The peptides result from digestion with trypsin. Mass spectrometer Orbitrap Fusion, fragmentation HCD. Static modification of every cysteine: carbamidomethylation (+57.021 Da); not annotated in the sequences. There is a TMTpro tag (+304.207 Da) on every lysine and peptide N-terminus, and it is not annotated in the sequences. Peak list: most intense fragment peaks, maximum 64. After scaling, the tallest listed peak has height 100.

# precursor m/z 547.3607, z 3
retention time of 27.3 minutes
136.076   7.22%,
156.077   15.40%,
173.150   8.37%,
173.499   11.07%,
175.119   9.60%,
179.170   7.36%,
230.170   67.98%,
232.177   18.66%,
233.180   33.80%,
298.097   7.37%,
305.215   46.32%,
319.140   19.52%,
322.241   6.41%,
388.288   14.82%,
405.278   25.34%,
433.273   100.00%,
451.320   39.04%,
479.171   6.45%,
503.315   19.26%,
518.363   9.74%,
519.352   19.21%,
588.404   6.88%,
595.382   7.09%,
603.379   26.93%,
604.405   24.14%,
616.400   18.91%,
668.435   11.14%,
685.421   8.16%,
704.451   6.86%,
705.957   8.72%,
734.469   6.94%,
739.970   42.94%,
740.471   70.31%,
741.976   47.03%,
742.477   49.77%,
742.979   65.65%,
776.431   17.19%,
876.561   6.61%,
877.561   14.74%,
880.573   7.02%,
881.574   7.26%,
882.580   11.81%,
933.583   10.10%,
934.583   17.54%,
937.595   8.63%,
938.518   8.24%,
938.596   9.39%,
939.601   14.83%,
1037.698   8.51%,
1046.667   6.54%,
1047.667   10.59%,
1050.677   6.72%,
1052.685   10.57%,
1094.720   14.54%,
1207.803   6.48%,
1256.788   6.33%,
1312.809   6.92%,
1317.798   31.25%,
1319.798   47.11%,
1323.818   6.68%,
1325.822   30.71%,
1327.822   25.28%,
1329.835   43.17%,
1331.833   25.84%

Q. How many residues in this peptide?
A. 7 residues.

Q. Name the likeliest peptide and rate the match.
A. QLGPGKK (confidence 90%)

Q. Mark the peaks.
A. 433.27: b1 | 305.22: cleaved tag | 451.32: y1 | 603.38: b3 | 405.28: a1 | 604.41: y6 2+ | 519.35: y4 2+ | 1094.72: y5 | 518.36: a2 | 1037.70: y4 | 595.38: b6 2+ | 1207.80: y6

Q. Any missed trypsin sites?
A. Yes, 1; the enzyme did not cut after K6.

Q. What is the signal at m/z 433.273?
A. At m/z 433.273: b1, corresponding to the first residue (Q), charge 1+.

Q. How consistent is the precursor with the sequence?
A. The computed m/z is 547.3607; the error is therefore 0.0 ppm.